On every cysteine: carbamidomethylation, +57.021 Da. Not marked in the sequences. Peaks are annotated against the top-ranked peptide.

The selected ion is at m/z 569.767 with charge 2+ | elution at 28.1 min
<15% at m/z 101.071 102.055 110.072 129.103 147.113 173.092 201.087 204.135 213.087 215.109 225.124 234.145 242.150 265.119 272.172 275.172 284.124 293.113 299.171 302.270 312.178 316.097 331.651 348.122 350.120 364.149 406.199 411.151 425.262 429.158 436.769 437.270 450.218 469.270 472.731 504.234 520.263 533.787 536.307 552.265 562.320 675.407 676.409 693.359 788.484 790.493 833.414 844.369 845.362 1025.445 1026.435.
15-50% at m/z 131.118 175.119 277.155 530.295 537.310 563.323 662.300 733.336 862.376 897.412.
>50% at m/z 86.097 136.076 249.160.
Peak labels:
- y1, 147.113
- y2, 234.145
- y4, 450.218
- y6, 662.300
- y6++, 331.651
- y7, 733.336
- y8, 862.376
- y9, 1025.445
- b2, 277.155
- b3, 406.199
- y1-H2O, 129.103
- y8-H2O, 844.369
- y8-NH3, 845.362
- a2, 249.160
- internal PD, 213.087
- internal YE-CO, 265.119
- internal APD, 284.124
- internal YE, 293.113
- internal YEA, 364.149
- internal PDSE, 429.158
- L/I immonium, 86.097
- E immonium, 102.055
- Y immonium, 136.076
Proposed peptide: LYEAPDSESK [confident, 99%]
PTMs: none
Formula: C49H75N11O20
Calculated monoisotopic mass: 1137.5190 Da
Matched intensity: 57%
Bond coverage: 7 of 9
From protein: Uncharacterized protein (Esi_0103_0021, D8LCE7)
Protein positions: 82-91
Precursor neutral mass: 1137.519 Da
Order not shown by the fragments: P5-D6, S7-E8
Likely interfering peptide: AEM(+15.99)ILHLHR (2+), giving y1 175.119, b2 201.087, y2 312.178, b3 348.122, y3 425.262, y4 562.320, y5 675.407, y6 788.484

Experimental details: Species of origin: Ectocarpus siliculosus. Experimental condition: strain: Ec32; material: histones from isolated nuclei; extract: acid-extracted histones, SDS-PAGE gel band, protease digest. Proteolysis was carried out with trypsin. MS2 spectra: HCD, acquired on Q Exactive HF-X.